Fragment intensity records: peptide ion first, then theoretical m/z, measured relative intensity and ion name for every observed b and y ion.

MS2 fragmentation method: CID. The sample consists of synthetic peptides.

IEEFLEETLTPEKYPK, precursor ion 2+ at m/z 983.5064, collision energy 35
372.177=10(b3) 407.229=13(y3)
488.279=2(y8++) 519.245=15(b4)
535.324=14(y4) 538.803=4(y9++)
603.324=4(y10++) 632.329=7(b5)
664.366=3(y5) 667.846=6(y11++)
724.388=8(y12++) 761.372=88(b6)
780.396=3(b13++) 797.922=26(y13++)
861.927=5(b14++) 862.467=100(y7)
890.414=12(b7) 910.454=13(b15++)
926.964=21(y15++) 975.551=37(y8)
991.462=6(b8) 1076.599=39(y9)
1104.546=8(b9) 1205.594=55(b10)
1302.646=2(b11) 1334.684=39(y11)
1431.689=3(b12) 1447.768=12(y12)
1559.784=3(b13) 1594.836=3(y13)
1722.847=27(b14) 1723.879=30(y14)

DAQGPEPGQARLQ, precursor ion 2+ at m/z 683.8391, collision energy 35
260.160=3(y2) 315.130=4(b3)
372.151=10(b4) 385.219=5(y7++)
416.262=12(y3) 487.299=21(y4)
498.267=14(y9++) 526.778=26(y10++)
554.263=2(b11++) 590.807=41(y11++)
598.247=30(b6) 610.805=16(b12++)
615.357=2(y5) 626.326=6(y12++)
672.379=2(y6) 752.321=4(b8)
769.432=100(y7) 880.380=13(b9)
898.474=2(y8) 951.417=8(b10)
995.527=26(y9) 1052.548=37(y10)
1107.518=9(b11) 1220.602=12(b12)

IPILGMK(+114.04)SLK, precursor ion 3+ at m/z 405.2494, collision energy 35
147.113=3(y1) 211.144=5(b2)
260.197=2(y2) 295.187=4(y4++)
324.228=3(b3) 347.229=10(y3)
360.707=3(y5++) 389.218=5(y6++)
434.260=2(b7++) 437.312=2(b4)
445.760=3(y7++) 494.334=10(b5)
502.302=13(y8++) 534.318=2(b9++)
550.828=100(y9++) 589.367=5(y4)
625.374=4(b6) 777.429=3(y6)
890.513=1(y7)

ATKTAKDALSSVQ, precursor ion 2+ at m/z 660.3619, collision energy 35
246.145=14(y2) 301.187=6(b3)
333.177=6(y3) 358.701=2(b7++)
394.219=2(b8++) 402.235=9(b4)
420.209=20(y4) 450.761=4(b9++)
459.748=1(y9++) 473.272=17(b5)
494.277=12(b10++) 510.272=2(y10++)
533.293=10(y5) 537.793=16(b11++)
574.320=34(y11++) 587.327=100(b12++)
601.367=17(b6) 604.330=12(y6)
624.843=7(y12++) 716.394=16(b7)
719.357=6(y7) 787.431=21(b8)
847.452=17(y8) 900.515=79(b9)
918.489=19(y9) 987.547=34(b10)
1019.537=30(y10) 1074.579=26(b11)
1147.632=2(y11) 1173.647=78(b12)

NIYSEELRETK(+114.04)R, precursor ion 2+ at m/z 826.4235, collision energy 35
391.198=23(b3) 417.257=17(y2)
458.770=99(y6++) 478.230=6(b4)
503.254=5(b8++) 518.305=86(y3)
523.291=56(y7++) 567.775=3(b9++)
587.812=11(y8++) 607.272=4(b5)
618.299=2(b10++) 631.328=24(y9++)
647.347=76(y4) 712.860=55(y10++)
736.315=14(b6) 739.368=11(b11++)
769.402=100(y11++) 803.448=15(y5)
849.399=5(b7) 916.532=30(y6)
1005.500=29(b8) 1045.575=8(y7)
1134.543=60(b9) 1174.617=3(y8)
1235.590=20(b10) 1261.650=6(y9)
1424.713=3(y10) 1477.728=57(b11)

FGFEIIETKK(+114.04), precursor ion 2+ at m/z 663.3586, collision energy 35
205.097=2(b2) 261.156=13(y1)
352.166=6(b3) 389.251=12(y2)
481.208=22(b4) 490.298=38(y3)
533.284=2(b9++) 561.314=12(y8++)
589.824=4(y9++) 594.292=33(b5)
619.341=66(y4) 707.376=19(b6)
732.425=100(y5) 836.419=14(b7)
845.509=38(y6) 937.467=6(b8)
974.552=16(y7) 1065.562=9(b9)
1121.620=1(y8) 1178.642=2(y9)

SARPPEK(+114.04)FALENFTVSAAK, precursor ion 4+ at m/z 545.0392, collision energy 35
158.092=1(b3++) 159.076=1(b2)
188.613=3(y4++) 218.150=2(y2)
238.147=6(y5++) 288.671=11(y6++)
289.187=6(y3) 294.159=2(b7+++)
315.178=19(b3) 319.666=8(b6++)
343.182=5(b8+++) 362.205=8(y7++)
366.861=4(b9+++) 376.219=48(y4)
404.556=4(b10+++) 412.230=23(b4)
419.227=13(y8++) 440.735=33(b7++)
447.570=11(b11+++) 475.287=85(y5)
483.748=13(y9++) 485.584=29(b12+++)
509.283=19(b5) 514.270=35(b8++)
534.607=40(b13+++) 549.788=5(b9++)
556.958=7(y14+++) 568.290=49(b14+++)
576.335=100(y6) 589.309=14(y15+++)
601.313=10(b15+++) 606.330=24(b10++)
621.660=7(y16+++) 630.323=5(b16+++)
638.326=16(b6) 649.343=19(y12++)
654.002=14(b17+++) 670.852=38(b11++)
673.693=23(y17+++) 677.681=11(b18+++)
697.372=13(y18+++) 723.404=22(y7)
727.873=93(b12++) 770.412=9(y13++)
801.407=26(b13++) 834.933=6(y14++)
837.446=9(y8) 851.931=16(b14++)
880.464=4(b7) 901.465=3(b15++)
944.981=2(b16++) 966.489=2(y9)
1027.532=3(b8)

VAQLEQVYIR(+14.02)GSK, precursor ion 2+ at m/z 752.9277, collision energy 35
234.145=2(y2) 291.166=9(y3)
299.171=19(b3) 369.219=2(y6++)
412.255=10(b4) 461.283=31(y4)
482.782=8(y8++) 541.298=19(b5)
547.304=8(y9++) 574.367=28(y5)
603.846=30(y10++) 607.848=5(b10++)
636.359=5(b11++) 667.875=42(y11++)
669.357=18(b6) 679.875=7(b12++)
703.394=36(y12++) 737.430=100(y6)
768.425=8(b7) 836.499=49(y7)
931.488=12(b8) 964.557=78(y8)
1044.572=11(b9) 1093.600=73(y9)
1206.684=27(y10) 1214.689=14(b10)
1271.711=5(b11) 1334.743=3(y11)
1358.743=12(b12)